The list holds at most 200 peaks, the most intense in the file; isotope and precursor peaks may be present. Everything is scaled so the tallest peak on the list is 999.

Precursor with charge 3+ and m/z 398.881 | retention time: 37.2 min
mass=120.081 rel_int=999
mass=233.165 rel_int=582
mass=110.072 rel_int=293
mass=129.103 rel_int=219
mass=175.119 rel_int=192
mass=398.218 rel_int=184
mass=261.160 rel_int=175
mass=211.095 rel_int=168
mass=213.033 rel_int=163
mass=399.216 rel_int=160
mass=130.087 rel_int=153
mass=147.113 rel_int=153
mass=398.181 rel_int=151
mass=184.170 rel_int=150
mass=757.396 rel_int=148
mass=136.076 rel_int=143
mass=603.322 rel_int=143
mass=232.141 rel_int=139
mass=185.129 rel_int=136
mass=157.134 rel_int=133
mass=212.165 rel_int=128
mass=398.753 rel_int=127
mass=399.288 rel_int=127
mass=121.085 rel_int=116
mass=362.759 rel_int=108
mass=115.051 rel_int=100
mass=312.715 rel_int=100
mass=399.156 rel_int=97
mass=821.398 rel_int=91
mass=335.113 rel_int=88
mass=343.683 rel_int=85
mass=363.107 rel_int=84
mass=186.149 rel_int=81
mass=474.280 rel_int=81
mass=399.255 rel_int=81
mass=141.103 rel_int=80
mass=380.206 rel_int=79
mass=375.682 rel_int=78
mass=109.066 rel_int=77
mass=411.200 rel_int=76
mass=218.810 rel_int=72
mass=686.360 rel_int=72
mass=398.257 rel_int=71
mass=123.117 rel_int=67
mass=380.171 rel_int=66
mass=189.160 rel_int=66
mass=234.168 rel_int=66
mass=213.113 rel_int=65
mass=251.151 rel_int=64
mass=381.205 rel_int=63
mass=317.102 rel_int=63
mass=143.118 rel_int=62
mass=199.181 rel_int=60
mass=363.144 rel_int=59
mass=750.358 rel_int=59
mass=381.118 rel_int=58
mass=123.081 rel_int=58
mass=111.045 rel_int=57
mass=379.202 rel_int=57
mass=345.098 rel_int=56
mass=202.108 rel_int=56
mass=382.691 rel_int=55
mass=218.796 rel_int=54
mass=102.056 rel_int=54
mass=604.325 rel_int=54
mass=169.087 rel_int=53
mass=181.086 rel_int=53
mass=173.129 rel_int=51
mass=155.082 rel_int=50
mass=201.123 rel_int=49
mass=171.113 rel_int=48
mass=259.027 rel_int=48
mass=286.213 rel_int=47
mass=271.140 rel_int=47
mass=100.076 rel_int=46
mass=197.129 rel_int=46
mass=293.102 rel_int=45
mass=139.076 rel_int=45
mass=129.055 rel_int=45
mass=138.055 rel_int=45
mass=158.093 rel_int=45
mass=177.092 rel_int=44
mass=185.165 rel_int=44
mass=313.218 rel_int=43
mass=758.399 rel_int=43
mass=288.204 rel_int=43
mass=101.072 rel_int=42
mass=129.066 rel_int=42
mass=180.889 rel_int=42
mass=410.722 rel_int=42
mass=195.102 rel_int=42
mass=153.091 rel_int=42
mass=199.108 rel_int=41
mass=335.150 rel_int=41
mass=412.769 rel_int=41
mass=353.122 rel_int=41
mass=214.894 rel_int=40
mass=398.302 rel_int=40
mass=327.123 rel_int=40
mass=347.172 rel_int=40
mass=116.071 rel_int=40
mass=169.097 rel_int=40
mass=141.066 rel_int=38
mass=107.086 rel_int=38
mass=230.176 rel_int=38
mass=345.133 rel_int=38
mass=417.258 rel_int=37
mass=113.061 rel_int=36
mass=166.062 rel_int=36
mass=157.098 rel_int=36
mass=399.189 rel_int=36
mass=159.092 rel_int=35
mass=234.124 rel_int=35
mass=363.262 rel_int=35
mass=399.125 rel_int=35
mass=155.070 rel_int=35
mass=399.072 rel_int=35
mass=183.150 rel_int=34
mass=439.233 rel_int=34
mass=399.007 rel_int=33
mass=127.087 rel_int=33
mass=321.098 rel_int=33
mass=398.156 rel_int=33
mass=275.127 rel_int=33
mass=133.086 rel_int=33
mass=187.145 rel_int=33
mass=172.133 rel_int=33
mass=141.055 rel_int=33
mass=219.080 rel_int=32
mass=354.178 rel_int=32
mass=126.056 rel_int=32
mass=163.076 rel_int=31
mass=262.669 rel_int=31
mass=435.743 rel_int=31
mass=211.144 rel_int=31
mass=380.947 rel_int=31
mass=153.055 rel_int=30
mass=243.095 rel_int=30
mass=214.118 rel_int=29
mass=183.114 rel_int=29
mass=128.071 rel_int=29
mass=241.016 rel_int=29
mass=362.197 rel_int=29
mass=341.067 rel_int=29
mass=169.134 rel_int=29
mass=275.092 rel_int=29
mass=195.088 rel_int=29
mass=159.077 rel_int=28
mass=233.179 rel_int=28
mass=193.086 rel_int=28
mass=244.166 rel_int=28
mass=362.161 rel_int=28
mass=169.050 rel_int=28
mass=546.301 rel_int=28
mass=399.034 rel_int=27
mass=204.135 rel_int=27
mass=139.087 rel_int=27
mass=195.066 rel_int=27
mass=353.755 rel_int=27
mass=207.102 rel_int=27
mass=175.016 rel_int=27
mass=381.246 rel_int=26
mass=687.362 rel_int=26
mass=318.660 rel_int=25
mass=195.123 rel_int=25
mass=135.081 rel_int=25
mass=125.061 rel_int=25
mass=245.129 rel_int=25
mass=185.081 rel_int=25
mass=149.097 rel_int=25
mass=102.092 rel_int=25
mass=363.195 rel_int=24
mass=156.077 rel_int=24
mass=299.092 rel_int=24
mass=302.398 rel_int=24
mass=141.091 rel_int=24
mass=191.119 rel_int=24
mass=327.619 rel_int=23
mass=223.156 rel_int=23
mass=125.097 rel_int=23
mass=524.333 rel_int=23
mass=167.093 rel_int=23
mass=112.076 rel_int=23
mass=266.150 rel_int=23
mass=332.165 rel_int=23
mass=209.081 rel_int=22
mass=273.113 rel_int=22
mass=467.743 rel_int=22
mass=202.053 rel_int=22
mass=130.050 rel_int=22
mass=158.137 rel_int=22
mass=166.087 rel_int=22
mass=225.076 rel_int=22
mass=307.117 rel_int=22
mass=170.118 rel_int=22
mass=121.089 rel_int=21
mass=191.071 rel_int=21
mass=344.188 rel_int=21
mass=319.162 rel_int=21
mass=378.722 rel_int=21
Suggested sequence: LFLAM[+15.9949]EK[+114.0429]GR
Probability: 0.99
Not ruled out: none close
Molecular formula: C52H87N15O15S; Bonds covered: 7 of 8; Source protein: Sphingosine kinase 1 (SPHK1, Q9NYA1); Precursor neutral mass: 1193.621 Da; Order not shown by the fragments: L1-F2
Annotation: 175.119 y1, 232.141 y2, 474.280 y3, 603.322 y4, 750.358 y5, 375.682 y5++, 821.398 y6, 411.200 y6++, 467.743 y7++, 261.160 b2, 158.093 y1-NH3, 686.360 y5-CH4SO, 343.683 y5-CH4SO++, 757.396 y6-CH4SO, 379.202 y6-CH4SO++, 435.743 y7-CH4SO++, 233.165 a2, 332.165 internal LAM[+15.9949], 102.056 imm. E, 120.081 imm. F, 121.085 imm. F M+1, 234.168 a2 M+1, 344.188 y5-CH4SO++ M+1, 604.325 y4 M+1, 687.362 y5-CH4SO M+1, 758.399 y6-CH4SO M+1

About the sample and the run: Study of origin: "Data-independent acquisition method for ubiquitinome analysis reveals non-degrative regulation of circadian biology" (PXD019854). The sample analysed here came from Homo sapiens. Sample conditions: strain: U2OS; material: cells; treatment: MG132 (proteasome inhibitor); dose: 10 µM; time: 4 h; medium: DMEM with 10% fetal bovine serum; extract: diGly (K-ε-GG) antibody enrichment; fraction: pool P2. Proteolytic enzyme: trypsin. Which instrument and fragmentation? Q Exactive and HCD.